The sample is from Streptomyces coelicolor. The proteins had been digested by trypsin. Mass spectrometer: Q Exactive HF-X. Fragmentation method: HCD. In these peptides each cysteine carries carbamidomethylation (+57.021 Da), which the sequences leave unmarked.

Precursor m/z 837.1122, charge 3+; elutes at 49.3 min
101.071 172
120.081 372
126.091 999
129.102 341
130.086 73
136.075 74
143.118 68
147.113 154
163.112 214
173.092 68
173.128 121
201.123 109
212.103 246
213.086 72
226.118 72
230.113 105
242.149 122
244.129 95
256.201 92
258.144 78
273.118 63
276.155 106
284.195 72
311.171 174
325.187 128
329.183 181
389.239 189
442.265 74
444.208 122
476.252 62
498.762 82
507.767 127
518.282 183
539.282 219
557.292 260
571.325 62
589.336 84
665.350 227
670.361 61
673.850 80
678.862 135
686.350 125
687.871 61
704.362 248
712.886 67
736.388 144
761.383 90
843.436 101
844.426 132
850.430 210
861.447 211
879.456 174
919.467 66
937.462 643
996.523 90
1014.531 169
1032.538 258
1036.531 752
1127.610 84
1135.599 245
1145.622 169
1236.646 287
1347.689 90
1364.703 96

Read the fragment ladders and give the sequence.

The 3+ precursor ion, m/z 837.1122, has neutral mass 2508.315 Da.

y series, C-terminal residue first, counted from water plus a proton (19.018):
y1 147.113: +128.095 = K
y2 276.155: +129.042 = E
y3 389.239: +113.084 = L/I
y4 518.282: +129.043 = E
y5 665.350: +147.068 = F
y6 736.388: +71.038 = A
y7 850.430: +114.042 = N
y8 937.462: +87.032 = S
y9 1036.531: +99.069 = V
y10 1135.599: +99.068 = V
y11 1236.646: +101.047 = T
y12 1364.703: +128.057 = Q
From the last y ion to the whole peptide (MH+): 1144.62 = residues not identified by this step

Stepping through the b ions from the N-terminus, beginning from a proton (1.007):
b(n) 444.208: +443.201 = residues not identified by this step
b(n) 557.292: +113.084 = L/I
b(n) 704.362: +147.070 = F
b(n) 761.383: +57.021 = G
b(n) 1032.538: +271.155 = residues not identified by this step
b(n) 1145.622: +113.084 = L/I

From these steps alone: <443.201>LFG<271.155>LQTVVSNAFELEK. I and L are not distinguished.

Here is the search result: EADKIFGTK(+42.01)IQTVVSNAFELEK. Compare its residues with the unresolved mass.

- EADK: calculated 443.202, observed 443.201
- TK(+42.01): calculated 271.153, observed 271.155
Calculated mass 2508.311 Da; observed 2508.315 Da.

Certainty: 98%
Peak identities: 101.07 = imm(Q) | 120.08 = imm(F) | 126.09 = imm(K(ac)-NH3) | 129.10 = y1-H2O | 130.09 = y1-NH3 | 143.12 = imm(K(ac)) | 147.11 = y1 | 173.09 = a2 | 173.13 = internal-TV-CO | 201.12 = internal-TV | 212.10 = internal-QT-H2O | 230.11 = internal-QT | 242.15 = internal-IQ | 244.13 = internal-DK | 256.20 = internal-K(+42.01)I-CO | 258.14 = y2-H2O | 273.12 = internal-SNA | 276.16 = y2 | 284.20 = internal-K(+42.01)I | 311.17 = internal-GTK(+42.01)-H2O | 329.18 = internal-GTK(+42.01) | 389.24 = y3 | 442.27 = internal-GTK(+42.01)I | 444.21 = b4 | 476.25 = internal-FGTK(+42.01) | 507.77 = b9-H2O^2 | 518.28 = y4 | 539.28 = b5-H2O | 557.29 = b5 | 665.35 = y5 | 673.85 = y12-H2O^2 | 678.86 = b12-H2O^2 | 686.35 = b6-H2O | 687.87 = b12^2 | 704.36 = b6 | 736.39 = y6 | 761.38 = b7 | 844.43 = b8-H2O | 850.43 = y7 | 937.46 = y8 | 996.52 = b18^2 | 1014.53 = b9-H2O | 1032.54 = b9 | 1036.53 = y9 | 1127.61 = b10-H2O | 1135.60 = y10 | 1145.62 = b10 | 1236.65 = y11 | 1347.69 = y12-NH3 | 1364.70 = y12